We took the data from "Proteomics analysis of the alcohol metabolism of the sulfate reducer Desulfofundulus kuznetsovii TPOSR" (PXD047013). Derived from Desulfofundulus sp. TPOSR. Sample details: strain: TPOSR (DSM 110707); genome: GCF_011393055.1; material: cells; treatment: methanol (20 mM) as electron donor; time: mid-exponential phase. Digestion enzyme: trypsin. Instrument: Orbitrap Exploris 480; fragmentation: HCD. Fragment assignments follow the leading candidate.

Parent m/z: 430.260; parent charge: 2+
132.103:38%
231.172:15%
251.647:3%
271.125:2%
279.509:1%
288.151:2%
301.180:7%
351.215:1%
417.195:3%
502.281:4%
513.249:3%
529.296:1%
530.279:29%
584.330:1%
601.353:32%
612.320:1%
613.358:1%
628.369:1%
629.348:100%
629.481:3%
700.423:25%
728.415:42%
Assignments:
132.10 → y1 +L
231.17 → y2 +V
288.15 → b2 +MR
417.20 → b3 +E
530.28 → b4 +L
629.35 → b5 +V
728.42 → b6 +V
271.13 → b2-NH3
513.25 → b4-NH3
612.32 → b5-NH3
502.28 → a4
601.35 → a5
700.42 → a6
Peptide candidates:
1) MRELVVL (98%)
PTMs: none
Molecular formula: C38H70N10O10S
Calculated monoisotopic mass: 858.4997 Da
Explained intensity: 94%
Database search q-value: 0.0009
Residues the ladder does not order: M1-R2